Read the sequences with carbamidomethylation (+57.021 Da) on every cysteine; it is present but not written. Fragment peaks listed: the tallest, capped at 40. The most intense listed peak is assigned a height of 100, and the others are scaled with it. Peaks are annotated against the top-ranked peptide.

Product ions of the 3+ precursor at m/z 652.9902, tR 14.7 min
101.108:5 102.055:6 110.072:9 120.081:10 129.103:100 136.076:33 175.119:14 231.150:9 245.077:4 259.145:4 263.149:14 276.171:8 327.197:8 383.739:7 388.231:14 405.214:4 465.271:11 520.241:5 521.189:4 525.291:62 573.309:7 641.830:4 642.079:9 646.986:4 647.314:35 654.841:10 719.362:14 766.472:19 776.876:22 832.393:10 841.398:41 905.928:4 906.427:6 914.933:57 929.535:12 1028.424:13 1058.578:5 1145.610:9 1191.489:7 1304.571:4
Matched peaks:
175.12: y1 +R
388.23: y3 +NV
525.29: y4 +H
263.15: y4^2
327.20: y5^2 +K
766.47: y6 +L
383.74: y6^2
929.54: y7 +Y
465.27: y7^2
1058.58: y8 +E
1145.61: y9 +S
573.31: y9^2
654.84: y10^2 +Y
719.36: y11^2 +E
776.88: y12^2 +D
841.40: y13^2 +E
914.93: y14^2 +F
276.17: b2 +KF
405.21: b3 +E
520.24: b4 +D
1028.42: b8
1191.49: b9 +Y
1304.57: b10 +L
832.39: y13-H2O^2
905.93: y14-H2O^2
259.15: b2-NH3
101.11: a1
646.99: p-H2O^3
647.31: p-NH3^3
245.08: internal ED
521.19: internal FEDE
102.06: immonium E
110.07: immonium H
120.08: immonium F
136.08: immonium Y
906.43: y14-H2O^2 M+1
ID: KFEDEYSEYLKHNVR [99%]
Formula: C88H129N23O28; Theoretical neutral mass: 1955.9377 Da; Mass error: +5.6 ppm; Share of listed intensity explained: 81%; Protein: Peptidyl-prolyl cis-trans isomerase-like 3 (PPIL3, Q9H2H8); Location: 70-84; Organism: Homo sapiens; Measured neutral mass: 1955.949 Da; Residues whose order the peaks leave open: N13-V14

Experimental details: Organism: Homo sapiens. Conditions of this sample: clinical group: histologically normal; time: fetal; material: ovary; extract: basic reversed-phase peptide fractionation; method: basic reversed-phase fractionation, LTQ Orbitrap Velos; fraction: 05. Protease for the digest: trypsin. Which fragmentation method? HCD.